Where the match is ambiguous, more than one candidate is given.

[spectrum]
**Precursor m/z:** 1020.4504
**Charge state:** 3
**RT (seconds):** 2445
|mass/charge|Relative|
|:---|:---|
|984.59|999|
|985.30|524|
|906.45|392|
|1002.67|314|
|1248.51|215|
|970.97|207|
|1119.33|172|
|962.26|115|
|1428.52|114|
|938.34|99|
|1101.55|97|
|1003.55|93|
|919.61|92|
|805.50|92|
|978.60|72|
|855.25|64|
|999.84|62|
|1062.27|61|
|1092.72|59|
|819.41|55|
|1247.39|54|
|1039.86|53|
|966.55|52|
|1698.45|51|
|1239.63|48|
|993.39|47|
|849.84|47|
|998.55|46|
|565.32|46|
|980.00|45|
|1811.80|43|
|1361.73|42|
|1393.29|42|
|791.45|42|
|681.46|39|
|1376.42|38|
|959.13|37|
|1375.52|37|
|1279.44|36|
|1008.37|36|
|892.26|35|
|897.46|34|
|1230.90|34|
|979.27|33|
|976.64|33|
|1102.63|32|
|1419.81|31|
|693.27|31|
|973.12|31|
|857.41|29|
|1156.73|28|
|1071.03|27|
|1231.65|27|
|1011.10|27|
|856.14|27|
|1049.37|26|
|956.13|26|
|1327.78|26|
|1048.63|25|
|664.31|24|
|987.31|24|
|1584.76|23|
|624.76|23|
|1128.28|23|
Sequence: AHLNEPEFYM(ox)QC(triox)GNIEVTNGGSDTLAGK (confidence 85%) or something unlisted (confidence 15%)
PTMs: oxidation on M10 and trioxidation on C12
Theoretical neutral mass: 3058.3284 Da
Share of listed intensity explained: 35%
Bond coverage: 12 of 27
Protein: lytic cellulose monooxygenase (C4-dehydrogenating) (HYQ45_006245, A0A8I2ZQH3)
Protein positions: 189-216
Observed mass: 3058.329 Da
Order not fixed by the main ion series: A1-E5, P6-E7, M10-Q11, C12-G13, I15-T18, G21-L25, G27-K28
Annotated peaks: y9 805.50, y10 919.61, y14 1361.73, y14^2+ 681.46, y19^2+ 980.00, b5 565.32, b7 791.45, b8 938.34, b11 1376.42, b13 1584.76, b14 1698.45, b14^2+ 849.84, b18^2+ 1071.03, b20^2+ 1156.73, b25^2+ 1393.29, b26^2+ 1428.52, y18^2+ or b15^2+ 906.45, b16-H2O^2+ or b16-NH3^2+ 962.26, b16^2+ or y19-H2O^2+ 970.97, b9 or y12-H2O 1101.55, y13 or b10 1248.51

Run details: Species of origin: Verticillium longisporum. Supernatant proteins precipitated with TCA/acetone, separated by 12% SDS-PAGE, lanes cut into ten slices, in-gel trypsin digestion; C18 PepMap nano-LC with LTQ Velos Pro MS/MS; Proteome Discoverer Sequest/Mascot search, spectral counting. The sample: strain: Vl43; material: culture supernatant (exoproteome); medium: simulated xylem medium; time: 4 days in test medium after 4 days pre-culture. Protease: trypsin. Setup: LTQ Orbitrap Velos, CID. The fragment scans are low resolution (about ±0.5 m/z).